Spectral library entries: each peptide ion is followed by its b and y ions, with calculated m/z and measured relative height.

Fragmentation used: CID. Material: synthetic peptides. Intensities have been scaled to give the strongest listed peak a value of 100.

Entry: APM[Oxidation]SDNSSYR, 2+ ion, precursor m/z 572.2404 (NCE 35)
169.0972: 1 = b(2)
175.1190: 1 = y(1)
316.1326: 1 = b(3)
338.1823: 3 = y(2)
371.1617: 1 = y(6)++
403.1646: 1 = b(4)
414.6778: 1 = y(7)++
425.2143: 6 = y(3)
488.1955: 20 = y(8)++
512.2463: 5 = y(4)
518.1915: 4 = b(5)
536.7219: 100 = y(9)++
626.2892: 13 = y(5)
632.2344: 2 = b(6)
719.2665: 1 = b(7)
741.3162: 8 = y(6)
806.2985: 1 = b(8)
828.3483: 31 = y(7)
969.3618: 1 = b(9)
975.3836: 16 = y(8)
1072.4364: 1 = y(9)

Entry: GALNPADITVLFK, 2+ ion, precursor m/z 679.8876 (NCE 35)
242.1499: 4 = b(3)
294.1812: 4 = y(2)
356.1928: 14 = b(4)
407.2653: 8 = y(3)
418.2498: 1 = y(7)++
453.2456: 1 = b(5)
502.2948: 15 = y(9)++
506.3337: 5 = y(4)
524.2827: 1 = b(6)
559.3162: 23 = y(10)++
607.3813: 8 = y(5)
615.8583: 11 = y(11)++
639.3097: 3 = b(7)
651.3768: 3 = y(12)++
720.4655: 5 = y(6)
752.3937: 3 = b(8)
835.4924: 6 = y(7)
853.4414: 2 = b(9)
906.5295: 5 = y(8)
952.5098: 3 = b(10)
1003.5823: 100 = y(9)
1065.5939: 3 = b(11)
1117.6252: 15 = y(10)
1212.6624: 3 = b(12)
1230.7092: 1 = y(11)

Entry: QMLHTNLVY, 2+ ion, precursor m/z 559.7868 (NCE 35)
182.0812: 12 = y(1)
260.1064: 1 = b(2)
281.1496: 7 = y(2)
306.1521: 1 = b(5)++
363.1736: 1 = b(6)++
373.1904: 1 = b(3)
394.2336: 1 = y(3)
419.7156: 34 = b(7)++
430.2372: 1 = y(7)++
469.2498: 100 = b(8)++
508.2766: 1 = y(4)
510.2493: 1 = b(4)
609.3243: 1 = y(5)
611.2970: 1 = b(5)
725.3399: 2 = b(6)
746.3832: 1 = y(6)
838.4240: 26 = b(7)
859.4672: 1 = y(7)
937.4924: 29 = b(8)
990.5077: 1 = y(8)

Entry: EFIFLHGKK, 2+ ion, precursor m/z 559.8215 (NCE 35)
235.1477: 1 = y(4)++
275.2078: 4 = y(2)
277.1183: 33 = b(2)
291.6897: 1 = y(5)++
332.2292: 26 = y(3)
365.2239: 7 = y(6)++
390.2024: 14 = b(3)
394.2105: 1 = b(6)++
421.7660: 38 = y(7)++
469.2881: 52 = y(4)
486.7687: 9 = b(8)++
495.3002: 61 = y(8)++
537.2708: 12 = b(4)
582.3722: 39 = y(5)
650.3548: 6 = b(5)
729.4406: 100 = y(6)
787.4138: 20 = b(6)
842.5247: 50 = y(7)
844.4352: 9 = b(7)
972.5302: 49 = b(8)
989.5931: 8 = y(8)

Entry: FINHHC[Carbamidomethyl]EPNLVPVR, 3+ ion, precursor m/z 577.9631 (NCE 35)
175.1190: 4 = y(1)
186.1237: 1 = y(3)++
261.1598: 4 = b(2)
274.1874: 1 = y(2)
292.2000: 1 = y(5)++
325.1639: 5 = b(5)++
371.2401: 53 = y(3)
375.2027: 8 = b(3)
397.7478: 50 = y(7)++
405.1792: 5 = b(6)++
462.2691: 2 = y(8)++
469.7005: 100 = b(7)++
470.3085: 100 = y(4)
512.2616: 3 = b(4)
518.2269: 13 = b(8)++
542.2844: 9 = y(9)++
575.2484: 1 = b(9)++
583.3926: 16 = y(5)
610.8138: 28 = y(10)++
631.7904: 60 = b(10)++
649.3205: 12 = b(5)
679.3433: 9 = y(11)++
681.3246: 38 = b(11)++
697.4355: 12 = y(6)
729.8510: 1 = b(12)++
736.3648: 39 = y(12)++
779.3852: 8 = b(13)++
792.9068: 3 = y(13)++
794.4883: 42 = y(7)
809.3511: 4 = b(6)
923.5309: 3 = y(8)
938.3937: 42 = b(7)
1035.4465: 1 = b(8)
1083.5615: 2 = y(9)
1149.4894: 1 = b(9)
1220.6205: 1 = y(10)
1262.5735: 1 = b(10)
1361.6420: 1 = b(11)

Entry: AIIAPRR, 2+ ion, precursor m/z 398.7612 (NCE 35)
175.1190: 48 = y(1)
185.1284: 47 = b(2)
250.1586: 33 = y(4)++
298.2125: 45 = b(3)
306.7007: 100 = y(5)++
311.7054: 3 = b(6)++
331.2201: 3 = y(2)
363.2427: 22 = y(6)++
369.2496: 13 = b(4)
428.2728: 75 = y(3)
466.3024: 2 = b(5)
499.3099: 52 = y(4)
612.3940: 52 = y(5)
622.4035: 29 = b(6)
725.4781: 1 = y(6)